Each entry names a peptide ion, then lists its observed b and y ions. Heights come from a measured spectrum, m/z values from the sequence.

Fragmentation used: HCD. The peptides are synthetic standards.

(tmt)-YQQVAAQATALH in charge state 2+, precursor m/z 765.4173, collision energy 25
156.077/100 = y1
269.161/38 = y2
340.198/13 = y3
393.234/6 = b1
512.283/7 = y5
748.419/19 = b4
819.456/19 = b5
890.493/16 = b6
1018.552/11 = b7
1089.589/12 = b8
1190.637/11 = b9
1261.674/18 = b10
1374.758/52 = b11

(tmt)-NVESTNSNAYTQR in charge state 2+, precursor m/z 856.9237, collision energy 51
175.119/47 = y1
303.178/9 = y2
344.213/100 = b1
404.225/5 = y3
443.282/42 = b2
567.289/3 = y4
572.324/44 = b3
638.326/4 = y5
659.356/21 = b4
752.369/2 = y6
760.404/10 = b5
839.401/2 = y7
874.447/9 = b6
961.479/3 = b7
1075.522/2 = b8

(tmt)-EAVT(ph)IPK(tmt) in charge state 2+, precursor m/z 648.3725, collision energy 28
359.213/19 = b1
376.276/17 = y1
430.250/16 = b2
473.328/100 = y2
529.318/22 = b3
586.413/46 = y3
710.332/3 = b4
767.427/2 = y4
823.416/7 = b5
937.532/2 = y6

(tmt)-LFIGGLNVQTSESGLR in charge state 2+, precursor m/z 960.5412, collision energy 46
175.119/42 = y1
288.203/3 = y2
343.254/100 = b1
345.224/7 = y3
432.257/25 = y4
490.323/53 = b2
561.299/4 = y5
602.320/2 = y11++
603.407/14 = b3
648.331/5 = y6
660.428/12 = b4
717.450/27 = b5
749.379/4 = y7
830.534/9 = b6
877.437/2 = y8
944.577/13 = b7
976.506/2 = y9
1043.645/2 = b8
1090.549/1 = y10
1260.654/1 = y12
1317.676/3 = y13
1430.760/1 = y14

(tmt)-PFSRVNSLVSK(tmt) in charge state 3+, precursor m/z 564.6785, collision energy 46
327.223/1 = b1
359.216/12 = b4++
376.276/48 = y1
408.750/1 = b5++
463.308/100 = y2
465.772/5 = b6++
474.291/32 = b2
509.288/13 = b7++
561.323/19 = b3
562.376/52 = y3
565.830/11 = b8++
609.872/2 = y9++
615.364/8 = b9++
658.880/3 = b10++
675.460/10 = y4
683.406/4 = y10++
717.424/5 = b4
762.492/14 = y5
876.535/12 = y6
930.536/5 = b6
975.604/8 = y7
1017.568/7 = b7
1130.652/5 = b8
1229.720/2 = b9
1316.752/2 = b10

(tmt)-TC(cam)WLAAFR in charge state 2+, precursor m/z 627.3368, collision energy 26
175.119/100 = y1
322.187/11 = y2
331.218/32 = b1
393.224/7 = y3
464.262/15 = y4
491.249/19 = b2
577.346/15 = y5
677.328/24 = b3
763.425/16 = y6
790.412/38 = b4
861.449/62 = b5
923.456/37 = y7
932.486/89 = b6
1079.555/61 = b7

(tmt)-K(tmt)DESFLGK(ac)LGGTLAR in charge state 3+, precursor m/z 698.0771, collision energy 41
175.119/68 = y1
246.156/11 = y2
294.218/5 = b1++
351.731/100 = b2++
359.240/7 = y3
416.252/44 = b3++
459.768/63 = b4++
517.309/14 = y5
533.303/72 = b5++
574.331/89 = y6
587.428/7 = b1
589.845/24 = b6++
618.355/30 = b7++
687.415/56 = y7
702.455/21 = b2
703.408/52 = b8++
759.950/9 = b9++
788.461/8 = b10++
831.498/9 = b3
857.520/14 = y8
914.542/76 = y9
918.530/14 = b4
959.556/7 = b14++
1027.626/23 = y10
1065.598/14 = b5
1174.694/9 = y11
1178.682/4 = b6
1235.704/11 = b7
1390.769/10 = y13
1505.796/4 = y14